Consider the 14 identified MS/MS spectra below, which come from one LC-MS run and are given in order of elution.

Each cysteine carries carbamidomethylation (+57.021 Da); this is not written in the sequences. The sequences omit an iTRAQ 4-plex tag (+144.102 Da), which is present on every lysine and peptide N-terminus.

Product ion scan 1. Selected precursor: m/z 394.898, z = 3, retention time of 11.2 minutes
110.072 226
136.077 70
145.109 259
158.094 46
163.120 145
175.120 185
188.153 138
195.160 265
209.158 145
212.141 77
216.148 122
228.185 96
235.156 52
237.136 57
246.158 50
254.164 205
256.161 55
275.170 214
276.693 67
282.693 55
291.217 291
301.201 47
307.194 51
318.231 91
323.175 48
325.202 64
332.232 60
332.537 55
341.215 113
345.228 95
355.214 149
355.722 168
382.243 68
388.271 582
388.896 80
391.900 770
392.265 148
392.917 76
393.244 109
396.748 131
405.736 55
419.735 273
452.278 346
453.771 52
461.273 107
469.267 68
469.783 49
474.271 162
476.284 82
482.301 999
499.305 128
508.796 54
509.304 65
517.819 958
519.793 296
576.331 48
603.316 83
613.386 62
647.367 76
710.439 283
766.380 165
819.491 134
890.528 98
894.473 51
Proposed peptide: KYEEVAR 0.99
Fragment assignments:
110.072 226 none
136.077 70 Imm-Y
145.109 259 tag ion
158.094 46 y1-NH3
163.120 145 none
175.120 185 y1
188.153 138 none
195.160 265 none
209.158 145 b1++
212.141 77 none
216.148 122 none
228.185 96 none
235.156 52 none
237.136 57 none
246.158 50 y2
254.164 205 none
256.161 55 none
275.170 214 none
276.693 67 none
282.693 55 none
291.217 291 none
301.201 47 none
307.194 51 none
318.231 91 none
323.175 48 none
325.202 64 none
332.232 60 none
332.537 55 none
341.215 113 none
345.228 95 y3
355.214 149 b3++
355.722 168 none
382.243 68 none
388.271 582 none
388.896 80 parent-H2O+++
391.900 770 none
392.265 148 none
392.917 76 none
393.244 109 none
396.748 131 none
405.736 55 none
419.735 273 b4++
452.278 346 none
453.771 52 none
461.273 107 none
469.267 68 b5++
469.783 49 none
474.271 162 y4
476.284 82 none
482.301 999 none
499.305 128 none
508.796 54 none
509.304 65 none
517.819 958 none
519.793 296 none
576.331 48 none
603.316 83 y5
613.386 62 none
647.367 76 none
710.439 283 none
766.380 165 y6
819.491 134 none
890.528 98 none
894.473 51 none

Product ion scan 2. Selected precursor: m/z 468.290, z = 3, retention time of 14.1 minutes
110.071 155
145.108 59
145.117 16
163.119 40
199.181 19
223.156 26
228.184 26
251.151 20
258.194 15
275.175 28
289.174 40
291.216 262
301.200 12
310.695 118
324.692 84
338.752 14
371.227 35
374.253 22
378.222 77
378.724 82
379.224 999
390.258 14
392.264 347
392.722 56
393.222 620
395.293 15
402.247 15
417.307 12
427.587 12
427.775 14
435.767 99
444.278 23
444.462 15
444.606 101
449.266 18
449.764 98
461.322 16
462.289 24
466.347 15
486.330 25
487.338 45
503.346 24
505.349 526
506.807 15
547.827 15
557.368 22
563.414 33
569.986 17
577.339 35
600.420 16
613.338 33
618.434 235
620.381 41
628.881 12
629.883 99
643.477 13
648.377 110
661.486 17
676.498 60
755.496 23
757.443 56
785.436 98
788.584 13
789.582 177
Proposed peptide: KCAHILTK 0.99
Fragment assignments:
110.071 155 Imm-H
145.108 59 tag ion
145.117 16 none
163.119 40 none
199.181 19 none
223.156 26 internal-HI-CO
228.184 26 none
251.151 20 internal-HI
258.194 15 none
275.175 28 none
289.174 40 b2++
291.216 262 y1
301.200 12 none
310.695 118 none
324.692 84 b3++
338.752 14 none
371.227 35 none
374.253 22 y2-H2O
378.222 77 none
378.724 82 none
379.224 999 none
390.258 14 none
392.264 347 y2
392.722 56 none
393.222 620 b4++
395.293 15 none
402.247 15 none
417.307 12 b1
427.587 12 none
427.775 14 none
435.767 99 none
444.278 23 none
444.462 15 none
444.606 101 none
449.266 18 none
449.764 98 b5++
461.322 16 none
462.289 24 parent-H2O+++
466.347 15 none
486.330 25 none
487.338 45 y3-H2O
503.346 24 none
505.349 526 y3
506.807 15 none
547.827 15 b7-H2O++
557.368 22 none
563.414 33 none
569.986 17 none
577.339 35 b2
600.420 16 y4-H2O
613.338 33 none
618.434 235 y4
620.381 41 a3
628.881 12 none
629.883 99 none
643.477 13 none
648.377 110 b3
661.486 17 none
676.498 60 none
755.496 23 y5
757.443 56 a4
785.436 98 b4
788.584 13 none
789.582 177 none

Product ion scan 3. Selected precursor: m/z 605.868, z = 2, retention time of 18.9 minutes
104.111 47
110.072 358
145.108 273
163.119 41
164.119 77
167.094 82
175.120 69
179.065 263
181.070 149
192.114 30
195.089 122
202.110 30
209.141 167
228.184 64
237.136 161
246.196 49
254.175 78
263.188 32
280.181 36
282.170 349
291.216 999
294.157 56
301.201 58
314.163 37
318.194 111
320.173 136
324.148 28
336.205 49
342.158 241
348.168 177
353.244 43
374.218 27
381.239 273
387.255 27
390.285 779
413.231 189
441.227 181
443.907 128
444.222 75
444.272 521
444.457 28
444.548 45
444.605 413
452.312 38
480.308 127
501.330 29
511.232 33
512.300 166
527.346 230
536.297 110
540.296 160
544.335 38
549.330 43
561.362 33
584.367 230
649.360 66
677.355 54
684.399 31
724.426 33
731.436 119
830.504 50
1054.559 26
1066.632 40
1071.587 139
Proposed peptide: HVVFGHVK 0.99
Fragment assignments:
104.111 47 none
110.072 358 Imm-H
145.108 273 tag ion
163.119 41 none
164.119 77 none
167.094 82 internal-GH-CO
175.120 69 none
179.065 263 none
181.070 149 none
192.114 30 none
195.089 122 internal-GH
202.110 30 none
209.141 167 internal-HV-CO
228.184 64 none
237.136 161 internal-HV
246.196 49 none
254.175 78 a1
263.188 32 none
280.181 36 none
282.170 349 b1
291.216 999 y1
294.157 56 internal-GHV
301.201 58 none
314.163 37 none
318.194 111 none
320.173 136 none
324.148 28 none
336.205 49 none
342.158 241 internal-FGH
348.168 177 none
353.244 43 a2
374.218 27 none
381.239 273 b2
387.255 27 none
390.285 779 y2
413.231 189 none
441.227 181 internal-VFGH
443.907 128 none
444.222 75 none
444.272 521 none
444.457 28 none
444.548 45 none
444.605 413 none
452.312 38 a3
480.308 127 b3
501.330 29 none
511.232 33 none
512.300 166 none
527.346 230 y3
536.297 110 none
540.296 160 none
544.335 38 none
549.330 43 none
561.362 33 none
584.367 230 y4
649.360 66 none
677.355 54 none
684.399 31 b5
724.426 33 none
731.436 119 y5
830.504 50 y6
1054.559 26 none
1066.632 40 none
1071.587 139 none

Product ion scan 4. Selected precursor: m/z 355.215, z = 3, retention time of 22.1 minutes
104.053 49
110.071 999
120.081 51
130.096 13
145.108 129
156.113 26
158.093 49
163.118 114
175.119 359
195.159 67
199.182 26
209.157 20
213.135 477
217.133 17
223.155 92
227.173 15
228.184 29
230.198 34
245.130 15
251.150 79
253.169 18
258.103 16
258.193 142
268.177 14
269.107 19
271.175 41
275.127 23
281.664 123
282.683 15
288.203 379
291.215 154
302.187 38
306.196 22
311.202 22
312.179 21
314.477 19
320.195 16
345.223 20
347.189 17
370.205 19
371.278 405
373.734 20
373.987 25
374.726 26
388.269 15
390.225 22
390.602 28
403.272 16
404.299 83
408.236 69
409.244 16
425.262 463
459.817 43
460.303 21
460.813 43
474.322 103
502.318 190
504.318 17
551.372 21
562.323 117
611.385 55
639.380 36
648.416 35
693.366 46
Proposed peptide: LLMHHIR 0.99
Fragment assignments:
104.053 49 Imm-M
110.071 999 Imm-H
120.081 51 none
130.096 13 none
145.108 129 tag ion
156.113 26 none
158.093 49 y1-NH3
163.118 114 none
175.119 359 y1
195.159 67 none
199.182 26 none
209.157 20 none
213.135 477 y3++
217.133 17 none
223.155 92 internal-HI-CO
227.173 15 none
228.184 29 none
230.198 34 a1
245.130 15 internal-LM
251.150 79 internal-HI
253.169 18 none
258.103 16 none
258.193 142 b1
268.177 14 none
269.107 19 internal-MH
271.175 41 y2-NH3
275.127 23 internal-HH
281.664 123 y4++
282.683 15 none
288.203 379 y2
291.215 154 none
302.187 38 none
306.196 22 none
311.202 22 none
312.179 21 none
314.477 19 none
320.195 16 b4++
345.223 20 none
347.189 17 none
370.205 19 none
371.278 405 b2
373.734 20 none
373.987 25 none
374.726 26 none
388.269 15 none
390.225 22 none
390.602 28 none
403.272 16 none
404.299 83 none
408.236 69 y3-NH3
409.244 16 none
425.262 463 y3
459.817 43 none
460.303 21 none
460.813 43 none
474.322 103 a3
502.318 190 b3
504.318 17 none
551.372 21 none
562.323 117 y4
611.385 55 a4
639.380 36 b4
648.416 35 none
693.366 46 y5

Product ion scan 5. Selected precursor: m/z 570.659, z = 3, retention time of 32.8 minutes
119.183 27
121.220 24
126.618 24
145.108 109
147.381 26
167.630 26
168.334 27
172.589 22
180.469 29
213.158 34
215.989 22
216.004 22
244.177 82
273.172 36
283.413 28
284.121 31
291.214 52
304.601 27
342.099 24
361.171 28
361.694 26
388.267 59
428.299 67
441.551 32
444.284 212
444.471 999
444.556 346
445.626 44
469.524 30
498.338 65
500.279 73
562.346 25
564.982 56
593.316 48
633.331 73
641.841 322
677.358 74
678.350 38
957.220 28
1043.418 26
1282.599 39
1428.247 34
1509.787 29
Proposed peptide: VLAPGEFGNHRPK 0.99
Fragment assignments:
119.183 27 none
121.220 24 none
126.618 24 none
145.108 109 tag ion
147.381 26 none
167.630 26 none
168.334 27 none
172.589 22 none
180.469 29 none
213.158 34 none
215.989 22 none
216.004 22 none
244.177 82 b1
273.172 36 none
283.413 28 none
284.121 31 internal-PGE
291.214 52 y1
304.601 27 none
342.099 24 none
361.171 28 none
361.694 26 none
388.267 59 y2
428.299 67 b3
441.551 32 none
444.284 212 none
444.471 999 none
444.556 346 none
445.626 44 none
469.524 30 none
498.338 65 none
500.279 73 y7++
562.346 25 none
564.982 56 parent-NH3+++
593.316 48 y9++
633.331 73 y10-NH3++
641.841 322 y10++
677.358 74 y11++
678.350 38 none
957.220 28 none
1043.418 26 none
1282.599 39 none
1428.247 34 none
1509.787 29 none

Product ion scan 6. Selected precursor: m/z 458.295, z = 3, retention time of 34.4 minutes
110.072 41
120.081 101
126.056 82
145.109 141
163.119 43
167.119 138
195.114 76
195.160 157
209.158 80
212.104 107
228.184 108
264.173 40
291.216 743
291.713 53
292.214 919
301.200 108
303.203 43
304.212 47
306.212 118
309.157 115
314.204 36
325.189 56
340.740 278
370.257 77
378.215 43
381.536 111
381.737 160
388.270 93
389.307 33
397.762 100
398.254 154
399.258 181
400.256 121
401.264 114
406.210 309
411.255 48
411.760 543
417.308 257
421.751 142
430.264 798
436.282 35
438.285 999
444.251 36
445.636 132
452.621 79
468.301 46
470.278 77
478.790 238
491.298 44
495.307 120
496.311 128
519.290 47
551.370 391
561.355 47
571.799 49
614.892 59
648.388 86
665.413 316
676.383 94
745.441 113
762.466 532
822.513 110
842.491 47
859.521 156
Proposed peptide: KPPPNLFK 0.99
Fragment assignments:
110.072 41 none
120.081 101 Imm-F
126.056 82 none
145.109 141 tag ion
163.119 43 none
167.119 138 internal-PP-CO
195.114 76 internal-PP
195.160 157 none
209.158 80 b1++
212.104 107 internal-PN
228.184 108 none
264.173 40 none
291.216 743 y1
291.713 53 none
292.214 919 none
301.200 108 none
303.203 43 none
304.212 47 none
306.212 118 b3++
309.157 115 internal-PPN
314.204 36 none
325.189 56 internal-PNL
340.740 278 none
370.257 77 none
378.215 43 none
381.536 111 none
381.737 160 y5++
388.270 93 none
389.307 33 none
397.762 100 none
398.254 154 none
399.258 181 none
400.256 121 none
401.264 114 none
406.210 309 internal-PPPN
411.255 48 none
411.760 543 b5++
417.308 257 b1
421.751 142 y6-NH3++
430.264 798 y6++
436.282 35 none
438.285 999 y2
444.251 36 none
445.636 132 none
452.621 79 parent-NH3+++
468.301 46 b6++
470.278 77 y7-NH3++
478.790 238 y7++
491.298 44 none
495.307 120 none
496.311 128 none
519.290 47 none
551.370 391 y3
561.355 47 none
571.799 49 none
614.892 59 none
648.388 86 y4-NH3
665.413 316 y4
676.383 94 none
745.441 113 y5-NH3
762.466 532 y5
822.513 110 b5
842.491 47 y6-NH3
859.521 156 y6

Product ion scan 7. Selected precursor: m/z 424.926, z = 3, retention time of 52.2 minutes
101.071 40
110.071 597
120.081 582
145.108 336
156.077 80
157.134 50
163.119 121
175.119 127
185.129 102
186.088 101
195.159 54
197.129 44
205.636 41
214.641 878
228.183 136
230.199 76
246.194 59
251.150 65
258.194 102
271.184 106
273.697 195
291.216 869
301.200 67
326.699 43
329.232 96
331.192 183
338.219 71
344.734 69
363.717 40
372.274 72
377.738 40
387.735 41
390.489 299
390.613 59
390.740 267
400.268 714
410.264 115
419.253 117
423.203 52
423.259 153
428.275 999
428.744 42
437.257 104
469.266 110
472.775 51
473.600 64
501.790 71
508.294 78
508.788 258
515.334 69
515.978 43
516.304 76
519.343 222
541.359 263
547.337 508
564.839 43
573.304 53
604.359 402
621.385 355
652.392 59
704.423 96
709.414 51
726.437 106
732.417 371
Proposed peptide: LAAFGQLHK 0.99
Fragment assignments:
101.071 40 Imm-Q
110.071 597 Imm-H
120.081 582 Imm-F
145.108 336 tag ion
156.077 80 none
157.134 50 none
163.119 121 none
175.119 127 none
185.129 102 none
186.088 101 internal-GQ
195.159 54 none
197.129 44 none
205.636 41 none
214.641 878 y2++
228.183 136 none
230.199 76 a1
246.194 59 none
251.150 65 internal-LH
258.194 102 b1
271.184 106 y3++
273.697 195 none
291.216 869 y1
301.200 67 none
326.699 43 y4-NH3++
329.232 96 b2
331.192 183 none
338.219 71 none
344.734 69 none
363.717 40 none
372.274 72 a3
377.738 40 none
387.735 41 none
390.489 299 none
390.613 59 none
390.740 267 none
400.268 714 b3
410.264 115 y2-H2O
419.253 117 parent-NH3+++
423.203 52 none
423.259 153 none
428.275 999 y2
428.744 42 y6-NH3++
437.257 104 y6++
469.266 110 none
472.775 51 y7++
473.600 64 none
501.790 71 none
508.294 78 y8++
508.788 258 none
515.334 69 none
515.978 43 none
516.304 76 none
519.343 222 a4
541.359 263 y3
547.337 508 b4
564.839 43 none
573.304 53 none
604.359 402 b5
621.385 355 none
652.392 59 y4-NH3
704.423 96 a6
709.414 51 y5-NH3
726.437 106 y5
732.417 371 b6

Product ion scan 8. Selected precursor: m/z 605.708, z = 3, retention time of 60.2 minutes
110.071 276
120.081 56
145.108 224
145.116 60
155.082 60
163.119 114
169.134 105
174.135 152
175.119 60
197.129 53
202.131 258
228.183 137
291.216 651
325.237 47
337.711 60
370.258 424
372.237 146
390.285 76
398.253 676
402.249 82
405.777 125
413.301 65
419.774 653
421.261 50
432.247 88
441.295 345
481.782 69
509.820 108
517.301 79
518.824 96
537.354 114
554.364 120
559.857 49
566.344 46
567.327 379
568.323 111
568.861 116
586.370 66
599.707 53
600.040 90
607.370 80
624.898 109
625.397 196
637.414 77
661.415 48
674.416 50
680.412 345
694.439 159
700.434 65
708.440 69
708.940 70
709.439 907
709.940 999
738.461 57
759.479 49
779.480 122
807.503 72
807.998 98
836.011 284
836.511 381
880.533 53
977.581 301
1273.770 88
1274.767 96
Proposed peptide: GPVPAKPTVLFEK 0.99
Fragment assignments:
110.071 276 none
120.081 56 Imm-F
145.108 224 tag ion
145.116 60 none
155.082 60 none
163.119 114 none
169.134 105 internal-PV-CO
174.135 152 a1
175.119 60 none
197.129 53 internal-PV
202.131 258 b1
228.183 137 none
291.216 651 y1
325.237 47 none
337.711 60 none
370.258 424 a3
372.237 146 none
390.285 76 none
398.253 676 b3
402.249 82 y2-H2O
405.777 125 none
413.301 65 none
419.774 653 b6++
421.261 50 none
432.247 88 none
441.295 345 internal-PAK
481.782 69 none
509.820 108 b8-H2O++
517.301 79 none
518.824 96 b8++
537.354 114 none
554.364 120 none
559.857 49 none
566.344 46 b5
567.327 379 y3
568.323 111 none
568.861 116 none
586.370 66 none
599.707 53 parent-H2O+++
600.040 90 parent-NH3+++
607.370 80 none
624.898 109 b10++
625.397 196 y8++
637.414 77 internal-PVPAK
661.415 48 none
674.416 50 none
680.412 345 y4
694.439 159 none
700.434 65 y10-H2O++
708.440 69 none
708.940 70 none
709.439 907 y10++
709.940 999 y10++ 13C
738.461 57 internal-PAKPTV
759.479 49 none
779.480 122 y5
807.503 72 y12++
807.998 98 y12++ 13C
836.011 284 none
836.511 381 none
880.533 53 y6
977.581 301 y7
1273.770 88 none
1274.767 96 none

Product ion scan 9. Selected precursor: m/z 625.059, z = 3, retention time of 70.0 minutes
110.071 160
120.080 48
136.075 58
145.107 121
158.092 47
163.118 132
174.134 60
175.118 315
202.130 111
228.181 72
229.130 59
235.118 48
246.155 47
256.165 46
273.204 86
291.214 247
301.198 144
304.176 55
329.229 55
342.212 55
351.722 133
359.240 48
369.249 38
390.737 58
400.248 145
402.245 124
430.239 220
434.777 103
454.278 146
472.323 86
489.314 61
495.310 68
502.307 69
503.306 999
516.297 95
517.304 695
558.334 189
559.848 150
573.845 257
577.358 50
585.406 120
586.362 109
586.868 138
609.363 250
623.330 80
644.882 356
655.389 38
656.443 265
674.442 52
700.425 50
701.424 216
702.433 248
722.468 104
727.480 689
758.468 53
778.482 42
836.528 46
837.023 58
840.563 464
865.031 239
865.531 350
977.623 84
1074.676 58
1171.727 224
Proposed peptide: GVEKPPHLAALILAR 0.99
Fragment assignments:
110.071 160 Imm-H
120.080 48 none
136.075 58 none
145.107 121 none
158.092 47 y1-NH3
163.118 132 none
174.134 60 a1
175.118 315 y1
202.130 111 b1
228.181 72 none
229.130 59 y2-NH3
235.118 48 internal-PH
246.155 47 y2
256.165 46 internal-LAA
273.204 86 a2
291.214 247 none
301.198 144 b2
304.176 55 none
329.229 55 none
342.212 55 y3-NH3
351.722 133 b4++
359.240 48 y3
369.249 38 internal-LAAL
390.737 58 none
400.248 145 b5++
402.245 124 a3
430.239 220 b3
434.777 103 none
454.278 146 none
472.323 86 y4
489.314 61 y9++
495.310 68 none
502.307 69 none
503.306 999 none
516.297 95 none
517.304 695 b7++
558.334 189 none
559.848 150 none
573.845 257 b8++
577.358 50 none
585.406 120 y5
586.362 109 y11++
586.868 138 y11++ 13C
609.363 250 b9++
623.330 80 none
644.882 356 b10++
655.389 38 none
656.443 265 y6
674.442 52 a4
700.425 50 none
701.424 216 b11++
702.433 248 b4
722.468 104 y12++
727.480 689 y7
758.468 53 none
778.482 42 none
836.528 46 y14++
837.023 58 y14++ 13C
840.563 464 y8
865.031 239 none
865.531 350 none
977.623 84 y9
1074.676 58 y10
1171.727 224 y11

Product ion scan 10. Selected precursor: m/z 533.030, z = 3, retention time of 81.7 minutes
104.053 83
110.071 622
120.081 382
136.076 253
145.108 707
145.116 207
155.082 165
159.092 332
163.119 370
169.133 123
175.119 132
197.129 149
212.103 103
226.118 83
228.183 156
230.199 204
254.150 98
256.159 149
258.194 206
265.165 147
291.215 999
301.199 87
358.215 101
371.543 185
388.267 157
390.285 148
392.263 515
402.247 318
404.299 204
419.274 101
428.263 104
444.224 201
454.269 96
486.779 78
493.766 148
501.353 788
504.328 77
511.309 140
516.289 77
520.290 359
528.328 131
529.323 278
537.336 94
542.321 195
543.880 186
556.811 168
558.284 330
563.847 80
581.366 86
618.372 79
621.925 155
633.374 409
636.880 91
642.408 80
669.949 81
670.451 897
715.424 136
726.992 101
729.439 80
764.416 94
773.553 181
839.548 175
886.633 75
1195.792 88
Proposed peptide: LPGVSLLKPLK 0.99
Fragment assignments:
104.053 83 none
110.071 622 none
120.081 382 none
136.076 253 none
145.108 707 none
145.116 207 none
155.082 165 none
159.092 332 none
163.119 370 none
169.133 123 none
175.119 132 none
197.129 149 none
212.103 103 none
226.118 83 none
228.183 156 none
230.199 204 a1
254.150 98 internal-PGV
256.159 149 none
258.194 206 b1
265.165 147 none
291.215 999 y1
301.199 87 none
358.215 101 none
371.543 185 none
388.267 157 none
390.285 148 none
392.263 515 none
402.247 318 none
404.299 204 y2
419.274 101 none
428.263 104 none
444.224 201 none
454.269 96 internal-PGVSL
486.779 78 none
493.766 148 none
501.353 788 y3
504.328 77 none
511.309 140 none
516.289 77 none
520.290 359 none
528.328 131 none
529.323 278 none
537.336 94 none
542.321 195 none
543.880 186 y7++
556.811 168 none
558.284 330 none
563.847 80 none
581.366 86 none
618.372 79 none
621.925 155 y9++
633.374 409 none
636.880 91 none
642.408 80 none
669.949 81 none
670.451 897 y10++
715.424 136 none
726.992 101 none
729.439 80 none
764.416 94 none
773.553 181 y4
839.548 175 none
886.633 75 y5
1195.792 88 none

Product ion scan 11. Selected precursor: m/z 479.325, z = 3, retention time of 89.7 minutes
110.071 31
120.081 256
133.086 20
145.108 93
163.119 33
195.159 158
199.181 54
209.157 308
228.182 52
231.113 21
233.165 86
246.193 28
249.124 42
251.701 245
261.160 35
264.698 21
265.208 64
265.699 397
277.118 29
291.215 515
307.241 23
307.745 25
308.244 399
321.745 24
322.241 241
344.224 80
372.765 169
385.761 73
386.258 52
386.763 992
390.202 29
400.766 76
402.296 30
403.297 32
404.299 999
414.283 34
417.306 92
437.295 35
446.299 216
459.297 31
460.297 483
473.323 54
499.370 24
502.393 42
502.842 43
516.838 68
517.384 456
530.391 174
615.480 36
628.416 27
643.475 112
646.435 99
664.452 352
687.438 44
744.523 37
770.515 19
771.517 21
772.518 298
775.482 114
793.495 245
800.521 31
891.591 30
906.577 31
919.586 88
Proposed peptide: KLIEFLLK 0.99
Fragment assignments:
110.071 31 none
120.081 256 Imm-F
133.086 20 none
145.108 93 tag ion
163.119 33 none
195.159 158 none
199.181 54 none
209.157 308 b1++
228.182 52 none
231.113 21 none
233.165 86 internal-FL-CO
246.193 28 none
249.124 42 internal-EF-CO
251.701 245 none
261.160 35 internal-FL
264.698 21 none
265.208 64 none
265.699 397 b2++
277.118 29 internal-EF
291.215 515 y1
307.241 23 none
307.745 25 none
308.244 399 none
321.745 24 none
322.241 241 b3++
344.224 80 none
372.765 169 none
385.761 73 none
386.258 52 none
386.763 992 b4++
390.202 29 internal-IEF
400.766 76 none
402.296 30 none
403.297 32 none
404.299 999 y2
414.283 34 none
417.306 92 b1
437.295 35 none
446.299 216 none
459.297 31 none
460.297 483 b5++
473.323 54 parent-H2O+++
499.370 24 y3-H2O
502.393 42 a2
502.842 43 none
516.838 68 b6++
517.384 456 y3
530.391 174 b2
615.480 36 a3
628.416 27 none
643.475 112 b3
646.435 99 none
664.452 352 y4
687.438 44 none
744.523 37 a4
770.515 19 none
771.517 21 none
772.518 298 b4
775.482 114 y5-H2O
793.495 245 y5
800.521 31 none
891.591 30 a5
906.577 31 y6
919.586 88 b5

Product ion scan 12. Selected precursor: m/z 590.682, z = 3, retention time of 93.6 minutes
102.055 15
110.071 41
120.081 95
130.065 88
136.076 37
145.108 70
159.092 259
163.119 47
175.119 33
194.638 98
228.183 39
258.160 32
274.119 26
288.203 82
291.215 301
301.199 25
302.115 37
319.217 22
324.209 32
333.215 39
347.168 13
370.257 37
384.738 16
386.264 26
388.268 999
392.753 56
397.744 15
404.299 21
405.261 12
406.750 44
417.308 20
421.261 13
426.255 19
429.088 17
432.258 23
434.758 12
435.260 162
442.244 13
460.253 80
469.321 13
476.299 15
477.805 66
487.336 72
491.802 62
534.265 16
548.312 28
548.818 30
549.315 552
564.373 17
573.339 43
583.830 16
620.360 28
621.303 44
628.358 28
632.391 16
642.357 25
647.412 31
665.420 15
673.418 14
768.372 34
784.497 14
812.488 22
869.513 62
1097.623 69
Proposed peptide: KFTFGLDWVPK 0.99
Fragment assignments:
102.055 15 none
110.071 41 none
120.081 95 Imm-F
130.065 88 none
136.076 37 none
145.108 70 tag ion
159.092 259 Imm-W
163.119 47 none
175.119 33 none
194.638 98 y2++
228.183 39 none
258.160 32 none
274.119 26 internal-DW-CO
288.203 82 none
291.215 301 y1
301.199 25 none
302.115 37 internal-DW
319.217 22 none
324.209 32 b3-H2O++
333.215 39 b3++
347.168 13 none
370.257 37 y2-H2O
384.738 16 none
386.264 26 none
388.268 999 y2
392.753 56 none
397.744 15 b4-H2O++
404.299 21 none
405.261 12 none
406.750 44 b4++
417.308 20 b1
421.261 13 none
426.255 19 b5-H2O++
429.088 17 none
432.258 23 none
434.758 12 none
435.260 162 b5++
442.244 13 none
460.253 80 none
469.321 13 none
476.299 15 none
477.805 66 none
487.336 72 y3
491.802 62 b6++
534.265 16 none
548.312 28 none
548.818 30 none
549.315 552 b7++
564.373 17 b2
573.339 43 none
583.830 16 none
620.360 28 none
621.303 44 none
628.358 28 none
632.391 16 none
642.357 25 b8++
647.412 31 b3-H2O
665.420 15 b3
673.418 14 y4
768.372 34 none
784.497 14 a4
812.488 22 b4
869.513 62 b5
1097.623 69 b7

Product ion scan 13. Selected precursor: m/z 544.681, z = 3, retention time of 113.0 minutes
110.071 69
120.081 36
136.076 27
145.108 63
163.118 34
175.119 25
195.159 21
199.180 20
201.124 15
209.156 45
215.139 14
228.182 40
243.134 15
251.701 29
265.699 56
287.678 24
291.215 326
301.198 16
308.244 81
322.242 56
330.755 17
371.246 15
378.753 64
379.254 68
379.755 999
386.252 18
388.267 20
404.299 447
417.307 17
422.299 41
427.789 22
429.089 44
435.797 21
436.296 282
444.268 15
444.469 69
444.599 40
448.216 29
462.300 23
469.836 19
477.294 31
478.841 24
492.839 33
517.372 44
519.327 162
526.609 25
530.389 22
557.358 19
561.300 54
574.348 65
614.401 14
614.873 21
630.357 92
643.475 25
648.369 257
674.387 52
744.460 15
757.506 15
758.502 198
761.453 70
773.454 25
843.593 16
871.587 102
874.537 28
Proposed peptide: KLLDLIEDLK 0.99
Fragment assignments:
110.071 69 none
120.081 36 none
136.076 27 none
145.108 63 tag ion
163.118 34 none
175.119 25 none
195.159 21 none
199.180 20 none
201.124 15 none
209.156 45 b1++
215.139 14 internal-IE-CO
228.182 40 none
243.134 15 internal-IE
251.701 29 none
265.699 56 b2++
287.678 24 none
291.215 326 y1
301.198 16 none
308.244 81 none
322.242 56 b3++
330.755 17 none
371.246 15 b4-NH3++
378.753 64 none
379.254 68 none
379.755 999 b4++
386.252 18 none
388.267 20 none
404.299 447 y2
417.307 17 b1
422.299 41 none
427.789 22 none
429.089 44 none
435.797 21 none
436.296 282 b5++
444.268 15 none
444.469 69 none
444.599 40 none
448.216 29 none
462.300 23 none
469.836 19 none
477.294 31 none
478.841 24 none
492.839 33 b6++
517.372 44 none
519.327 162 y3
526.609 25 none
530.389 22 b2
557.358 19 b7++
561.300 54 none
574.348 65 none
614.401 14 none
614.873 21 b8++
630.357 92 y4-H2O
643.475 25 b3
648.369 257 y4
674.387 52 none
744.460 15 none
757.506 15 none
758.502 198 b4
761.453 70 y5
773.454 25 none
843.593 16 a5
871.587 102 b5
874.537 28 y6

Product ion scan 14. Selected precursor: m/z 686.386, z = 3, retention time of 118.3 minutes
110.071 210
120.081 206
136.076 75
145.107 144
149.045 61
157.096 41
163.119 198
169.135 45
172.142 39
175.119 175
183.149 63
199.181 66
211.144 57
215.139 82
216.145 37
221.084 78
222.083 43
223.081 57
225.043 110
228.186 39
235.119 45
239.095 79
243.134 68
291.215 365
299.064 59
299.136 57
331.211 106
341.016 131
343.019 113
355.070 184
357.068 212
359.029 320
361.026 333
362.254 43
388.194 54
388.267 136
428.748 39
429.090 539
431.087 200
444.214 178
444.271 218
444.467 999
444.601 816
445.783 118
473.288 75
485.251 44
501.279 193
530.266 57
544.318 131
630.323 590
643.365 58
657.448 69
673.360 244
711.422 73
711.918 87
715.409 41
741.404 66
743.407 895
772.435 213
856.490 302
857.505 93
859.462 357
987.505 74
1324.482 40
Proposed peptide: ENLELILTQSVENVGVR 0.99
Fragment assignments:
110.071 210 none
120.081 206 none
136.076 75 none
145.107 144 none
149.045 61 none
157.096 41 none
163.119 198 none
169.135 45 none
172.142 39 none
175.119 175 y1
183.149 63 none
199.181 66 none
211.144 57 none
215.139 82 none
216.145 37 none
221.084 78 none
222.083 43 none
223.081 57 none
225.043 110 none
228.186 39 none
235.119 45 none
239.095 79 none
243.134 68 none
291.215 365 none
299.064 59 none
299.136 57 none
331.211 106 y3
341.016 131 none
343.019 113 none
355.070 184 none
357.068 212 none
359.029 320 none
361.026 333 none
362.254 43 none
388.194 54 b2
388.267 136 none
428.748 39 none
429.090 539 none
431.087 200 none
444.214 178 none
444.271 218 none
444.467 999 none
444.601 816 none
445.783 118 none
473.288 75 a3
485.251 44 none
501.279 193 b3
530.266 57 none
544.318 131 y5
630.323 590 b4
643.365 58 none
657.448 69 none
673.360 244 y6
711.422 73 none
711.918 87 none
715.409 41 a5
741.404 66 none
743.407 895 b5
772.435 213 y7
856.490 302 b6
857.505 93 none
859.462 357 y8
987.505 74 none
1324.482 40 none

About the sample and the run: Organism of origin: Homo sapiens. Experimental condition: strain: HCT116; material: cells; health: colorectal cancer; itraq mix: metastatic clone (116, 117) vs non-metastatic parent clone (114, 115). The proteins were cleaved with trypsin. Instrument: LTQ Orbitrap Velos.